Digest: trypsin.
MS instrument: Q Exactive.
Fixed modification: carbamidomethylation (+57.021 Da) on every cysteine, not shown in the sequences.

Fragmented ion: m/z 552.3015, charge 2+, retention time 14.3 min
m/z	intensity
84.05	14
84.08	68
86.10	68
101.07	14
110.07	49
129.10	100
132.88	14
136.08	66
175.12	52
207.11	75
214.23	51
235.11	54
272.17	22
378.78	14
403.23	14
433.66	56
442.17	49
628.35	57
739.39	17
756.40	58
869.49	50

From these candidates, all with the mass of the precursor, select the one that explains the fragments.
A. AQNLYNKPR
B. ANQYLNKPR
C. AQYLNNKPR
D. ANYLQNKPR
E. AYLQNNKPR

E - AYLQNNKPR. How many b and y ions match? 2 for A, 2 for B, 3 for C, 2 for D and 6 for E.

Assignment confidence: 0.99
What each peak is: y1 175.12, y2 272.17, y5 628.35, y6 756.40, y7 869.49, b2 235.11, y6-NH3 739.39, a2 207.11, Q-NH3 immonium 84.05, K-NH3 immonium 84.08, L/I immonium 86.10, Q immonium 101.07, Y immonium 136.08